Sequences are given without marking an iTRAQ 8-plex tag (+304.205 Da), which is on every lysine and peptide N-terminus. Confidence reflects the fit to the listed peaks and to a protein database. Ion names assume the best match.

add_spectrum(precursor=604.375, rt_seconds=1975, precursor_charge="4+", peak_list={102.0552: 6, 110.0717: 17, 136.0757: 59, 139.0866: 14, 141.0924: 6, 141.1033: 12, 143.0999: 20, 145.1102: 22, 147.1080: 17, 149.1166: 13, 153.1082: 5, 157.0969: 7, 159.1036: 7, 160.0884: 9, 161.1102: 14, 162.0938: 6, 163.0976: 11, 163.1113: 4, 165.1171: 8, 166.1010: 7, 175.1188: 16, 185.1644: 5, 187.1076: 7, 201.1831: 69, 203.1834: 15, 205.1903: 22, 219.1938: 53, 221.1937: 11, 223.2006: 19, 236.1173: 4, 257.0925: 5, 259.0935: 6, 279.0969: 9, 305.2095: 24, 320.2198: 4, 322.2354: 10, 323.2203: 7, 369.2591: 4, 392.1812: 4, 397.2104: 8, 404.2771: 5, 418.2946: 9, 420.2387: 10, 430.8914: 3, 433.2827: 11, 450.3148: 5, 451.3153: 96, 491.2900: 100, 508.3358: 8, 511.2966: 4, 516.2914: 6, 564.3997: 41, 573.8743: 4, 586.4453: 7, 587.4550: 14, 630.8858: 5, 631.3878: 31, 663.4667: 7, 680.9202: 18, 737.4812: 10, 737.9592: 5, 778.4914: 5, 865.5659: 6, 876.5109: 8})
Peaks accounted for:
mz,ion
451.32,y1
136.08,immonium Y
564.40,y2
631.39,b6(2+)
305.21,tag ion
680.92,b7(2+)
433.28,b2(2+)
876.51,b10(2+)
663.47,y3
865.57,b2
778.49,y4
573.87,b5(2+)
392.18,int LYD
369.26,b1(2+)
Proposed peptides:
1. KQPALDVLYDVIK [0.99]
Formula: C91[13C]21H188N25[15N]3O29 | Calculated mass: 2413.4713 Da | Explained intensity: 32% | Bond coverage: 9 of 12 | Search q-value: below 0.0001 | Protein: Eukaryotic translation initiation factor 3 subunit A (EIF3A, A0A3Q1F727) | Location: 24-36 | Taxon: Acanthochromis polyacanthus | Residues the ladder does not order: P3-L5, L8-Y9

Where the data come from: This one is from Acanthochromis polyacanthus. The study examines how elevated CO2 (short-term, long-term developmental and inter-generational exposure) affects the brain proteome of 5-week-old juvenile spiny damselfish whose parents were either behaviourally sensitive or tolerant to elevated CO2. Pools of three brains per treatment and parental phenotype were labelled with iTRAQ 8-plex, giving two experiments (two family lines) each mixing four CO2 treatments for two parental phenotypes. Recorded for this sample: material: whole brain; time: juvenile, 5 weeks old; extract: protein, tryptic peptides, SCX fractionated; mixed channels: control and elevated CO2 (short-term, long-term, inter-generational) for sensitive and tolerant parental phenotypes. Proteins were subjected to digestion with trypsin. Acquisition was done on Q Exactive HF.